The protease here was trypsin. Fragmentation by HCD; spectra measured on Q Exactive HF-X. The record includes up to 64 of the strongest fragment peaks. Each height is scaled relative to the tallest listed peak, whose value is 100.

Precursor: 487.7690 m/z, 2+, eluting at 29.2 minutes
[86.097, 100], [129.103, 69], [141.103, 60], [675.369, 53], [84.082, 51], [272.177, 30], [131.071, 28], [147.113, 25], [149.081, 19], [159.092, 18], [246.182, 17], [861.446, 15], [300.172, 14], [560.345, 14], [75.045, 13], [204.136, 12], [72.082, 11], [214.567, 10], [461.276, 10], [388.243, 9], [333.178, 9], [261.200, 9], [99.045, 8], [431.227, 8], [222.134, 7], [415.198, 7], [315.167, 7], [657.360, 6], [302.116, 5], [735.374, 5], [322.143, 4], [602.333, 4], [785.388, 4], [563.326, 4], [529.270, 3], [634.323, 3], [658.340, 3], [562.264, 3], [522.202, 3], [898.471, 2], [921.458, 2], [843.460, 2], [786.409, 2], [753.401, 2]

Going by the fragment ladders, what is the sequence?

The precursor ion at m/z 487.7690 carries charge 2+, so its neutral mass is 973.523 Da.

From a start of water plus a proton (19.018), the y ions read from the C-terminal end:
y1 147.113: +128.095 = K
y2 204.136: +57.023 = G
y3 333.178: +129.042 = E
y4 461.276: +128.098 = K
y5 560.345: +99.069 = V
y6 675.369: +115.024 = D
y7 861.446: +186.077 = W
Mass difference, last y ion to MH+: 113.08 = L/I

Reading from the N-terminal end, the b series starts at a proton (1.007):
b2 300.172: +299.165 = maybe L/I + W; order not shown
b3 415.198: +115.026 = D

Match: LWDVKEGK, calculated mass 973.523 Da. Telling L from I takes more than these masses.

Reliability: confident, 99%
Peak annotations:
y1 147.113
y2 204.136
y3 333.178
y4 461.276
y5 560.345
y6 675.369
y7 861.446
y7^2+ 431.227
b2 300.172
b3 415.198
y1-H2O 129.103
y3-H2O 315.167
y4-H2O^2+ 222.134
y6-H2O 657.360
y6-NH3 658.340
b6-H2O 753.401
a2 272.177
internal-WD 302.116
immonium V 72.082
immonium K-NH3 84.082
immonium L/I 86.097
immonium W 159.092